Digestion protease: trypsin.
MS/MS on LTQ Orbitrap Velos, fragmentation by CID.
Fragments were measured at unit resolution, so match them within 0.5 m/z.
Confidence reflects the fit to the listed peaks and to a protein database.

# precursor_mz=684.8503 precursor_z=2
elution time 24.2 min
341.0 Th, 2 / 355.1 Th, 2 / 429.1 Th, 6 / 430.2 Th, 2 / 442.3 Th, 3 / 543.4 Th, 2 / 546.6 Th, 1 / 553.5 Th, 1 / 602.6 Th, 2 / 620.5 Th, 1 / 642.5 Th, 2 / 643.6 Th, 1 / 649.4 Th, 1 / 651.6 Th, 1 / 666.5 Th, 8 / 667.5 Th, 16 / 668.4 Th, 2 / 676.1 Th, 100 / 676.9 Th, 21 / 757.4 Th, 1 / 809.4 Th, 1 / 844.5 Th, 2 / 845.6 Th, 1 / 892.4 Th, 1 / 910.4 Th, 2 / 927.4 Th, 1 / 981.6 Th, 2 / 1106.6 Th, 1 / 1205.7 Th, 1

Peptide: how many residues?
Its length is 12 residues.

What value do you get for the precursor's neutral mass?
Take the m/z, subtract 1.00728, multiply what remains by 2, and you get 1367.686 Da.

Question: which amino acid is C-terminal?
Lysine, K.

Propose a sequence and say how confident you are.
QMQHSDVTPVVK
Match confidence: near certain
Alternative assignments: -

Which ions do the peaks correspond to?
y4 at 442.3, y6 at 642.5, y6 isotope at 643.6, precursor-H2O^2 at 676.1, y8 at 844.5, y8 isotope at 845.6, b8 at 927.4, y9 at 981.6

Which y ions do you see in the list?
y4, y6, y8 and y9.